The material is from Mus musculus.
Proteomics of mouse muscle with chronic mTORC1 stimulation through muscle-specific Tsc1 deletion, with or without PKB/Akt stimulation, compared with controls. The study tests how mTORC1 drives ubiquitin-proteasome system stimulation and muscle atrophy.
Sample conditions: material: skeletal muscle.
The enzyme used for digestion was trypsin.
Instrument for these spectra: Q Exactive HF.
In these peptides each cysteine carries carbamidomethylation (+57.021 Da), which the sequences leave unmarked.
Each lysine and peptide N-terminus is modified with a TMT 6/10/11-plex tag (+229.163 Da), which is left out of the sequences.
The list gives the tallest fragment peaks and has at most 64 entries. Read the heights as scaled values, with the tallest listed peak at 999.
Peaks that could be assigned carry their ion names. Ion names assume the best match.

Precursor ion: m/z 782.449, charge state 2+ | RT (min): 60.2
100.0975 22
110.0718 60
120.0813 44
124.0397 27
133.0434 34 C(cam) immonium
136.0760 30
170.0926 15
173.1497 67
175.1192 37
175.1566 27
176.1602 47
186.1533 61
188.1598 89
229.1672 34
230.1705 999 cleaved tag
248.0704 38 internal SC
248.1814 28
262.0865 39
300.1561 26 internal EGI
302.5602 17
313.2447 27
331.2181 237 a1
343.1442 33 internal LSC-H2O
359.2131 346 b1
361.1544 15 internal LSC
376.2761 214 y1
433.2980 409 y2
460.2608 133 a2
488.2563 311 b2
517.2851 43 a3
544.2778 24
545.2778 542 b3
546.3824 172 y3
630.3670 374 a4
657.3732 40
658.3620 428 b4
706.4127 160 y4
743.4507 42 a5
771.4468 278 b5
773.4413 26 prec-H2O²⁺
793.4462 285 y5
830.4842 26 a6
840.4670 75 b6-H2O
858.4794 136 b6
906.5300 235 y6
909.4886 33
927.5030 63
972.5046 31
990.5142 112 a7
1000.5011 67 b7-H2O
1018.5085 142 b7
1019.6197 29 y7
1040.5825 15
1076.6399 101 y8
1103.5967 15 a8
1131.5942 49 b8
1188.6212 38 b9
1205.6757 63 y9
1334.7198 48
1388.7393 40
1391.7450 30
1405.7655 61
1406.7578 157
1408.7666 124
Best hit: EEGILSCIGK, firm
Modifications: only the fixed ones; Molecular formula: C62[13C]8H120N14[15N]2O21S; Organism: Mus musculus; Order not fixed by the main ion series: none